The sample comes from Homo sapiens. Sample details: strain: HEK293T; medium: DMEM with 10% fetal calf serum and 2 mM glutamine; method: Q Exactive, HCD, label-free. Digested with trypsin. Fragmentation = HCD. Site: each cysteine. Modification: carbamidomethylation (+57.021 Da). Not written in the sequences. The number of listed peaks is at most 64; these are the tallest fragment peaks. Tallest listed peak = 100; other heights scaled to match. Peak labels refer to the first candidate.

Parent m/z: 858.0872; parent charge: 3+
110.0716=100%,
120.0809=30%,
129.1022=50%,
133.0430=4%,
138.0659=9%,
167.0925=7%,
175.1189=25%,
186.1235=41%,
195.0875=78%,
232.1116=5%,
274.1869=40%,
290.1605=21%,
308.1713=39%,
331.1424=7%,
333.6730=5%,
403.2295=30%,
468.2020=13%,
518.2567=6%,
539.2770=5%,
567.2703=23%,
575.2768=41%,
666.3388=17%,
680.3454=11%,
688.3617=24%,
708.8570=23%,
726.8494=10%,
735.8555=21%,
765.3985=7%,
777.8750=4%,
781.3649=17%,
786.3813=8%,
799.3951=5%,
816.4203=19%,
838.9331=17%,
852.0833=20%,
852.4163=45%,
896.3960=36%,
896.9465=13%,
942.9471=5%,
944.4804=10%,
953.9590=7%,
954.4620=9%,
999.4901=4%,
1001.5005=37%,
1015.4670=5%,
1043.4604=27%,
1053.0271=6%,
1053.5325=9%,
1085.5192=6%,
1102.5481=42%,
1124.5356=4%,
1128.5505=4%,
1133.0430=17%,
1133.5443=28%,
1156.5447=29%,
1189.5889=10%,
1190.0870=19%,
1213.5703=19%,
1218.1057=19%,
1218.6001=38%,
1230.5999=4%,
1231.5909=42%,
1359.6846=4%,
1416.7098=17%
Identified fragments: {"y1+ +R": 175.1189, "y2+ +V": 274.1869, "y3+ +E": 403.2295, "y4+ +D": 518.2567, "y5+ +G": 575.2768, "y6+ +I": 688.3617, "y7+ +Q": 816.4203, "y8+ +Q": 944.4804, "y9+ +G": 1001.5005, "y10+ +T": 1102.5481, "y11+ +E": 1231.5909, "y12+ +K": 1359.6846, "y12++": 680.3454, "y13+ +G": 1416.7098, "y13++": 708.8570, "y14++ +L": 765.3985, "y15++ +F": 838.9331, "y17++ +DD": 953.9590, "y19++ +VV": 1053.0271, "y20++ +C": 1133.0430, "y21++ +I": 1189.5889, "y22++ +G": 1218.1057, "b2+ +HG": 195.0875, "b3+ +I": 308.1713, "b4+ +C": 468.2020, "b5+ +V": 567.2703, "b6+ +V": 666.3388, "b6++": 333.6730, "b7+ +D": 781.3649, "b8+ +D": 896.3960, "b9+ +F": 1043.4604, "b10+ +L": 1156.5447, "b11+ +G": 1213.5703, "b13++ +KE": 735.8555, "b14++ +T": 786.3813, "b17++ +GQQ": 942.9471, "b18++ +I": 999.4901, "b20++ +GD": 1085.5192, "y7-NH3+": 799.3951, "y20-NH3++": 1124.5356, "b3-H2O+": 290.1605, "b13-H2O++": 726.8494, "a2+": 167.0925, "a5+": 539.2770, "a9+": 1015.4670, "a10+": 1128.5505, "precursor-H2O+++": 852.0833, "precursor-NH3+++": 852.4163, "int(GK)": 186.1235, "int(GIC)": 331.1424, "immonium H": 110.0716, "immonium F": 120.0809, "immonium C(cam)": 133.0430, "y17++ iso1": 954.4620, "y19++ iso1": 1053.5325, "y20++ iso1": 1133.5443, "y21++ iso1": 1190.0870, "y22++ iso1": 1218.6001}
Suggested sequence: HGICVVDDFLGKETGQQIGDEVR, 0.99
Chemical formula: C109H174N32O38S; Calculated monoisotopic mass: 2571.2388 Da; Precursor error: +0.4 ppm; Bonds covered: 22 of 22; Taxon: Homo sapiens; Observed mass: 2571.240 Da; Stretches of unproven order: none